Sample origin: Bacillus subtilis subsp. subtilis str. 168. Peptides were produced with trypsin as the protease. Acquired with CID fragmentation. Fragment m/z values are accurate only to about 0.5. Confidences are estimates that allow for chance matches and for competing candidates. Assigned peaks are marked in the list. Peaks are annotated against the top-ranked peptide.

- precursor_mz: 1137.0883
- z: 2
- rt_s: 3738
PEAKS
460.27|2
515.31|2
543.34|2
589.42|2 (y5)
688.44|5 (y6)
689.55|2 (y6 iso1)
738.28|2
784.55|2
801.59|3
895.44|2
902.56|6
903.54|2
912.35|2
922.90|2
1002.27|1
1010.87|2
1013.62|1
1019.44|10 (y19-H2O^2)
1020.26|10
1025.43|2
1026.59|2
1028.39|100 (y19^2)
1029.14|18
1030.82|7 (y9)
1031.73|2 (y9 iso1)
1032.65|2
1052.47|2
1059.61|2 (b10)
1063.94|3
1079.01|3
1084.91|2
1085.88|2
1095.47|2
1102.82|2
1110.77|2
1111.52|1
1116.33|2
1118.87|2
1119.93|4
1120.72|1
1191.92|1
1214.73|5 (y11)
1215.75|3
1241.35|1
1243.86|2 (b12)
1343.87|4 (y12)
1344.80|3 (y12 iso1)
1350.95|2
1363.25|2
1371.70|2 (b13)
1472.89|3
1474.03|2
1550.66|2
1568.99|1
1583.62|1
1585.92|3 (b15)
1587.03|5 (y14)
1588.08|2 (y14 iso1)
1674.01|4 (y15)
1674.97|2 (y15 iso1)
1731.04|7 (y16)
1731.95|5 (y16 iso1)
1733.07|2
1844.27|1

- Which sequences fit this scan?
  FAPNLGSNEEALQTIVEAIEK, 99%

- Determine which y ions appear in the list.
  y5, y6, y9, y11, y12, y14, y15, y16 and y19.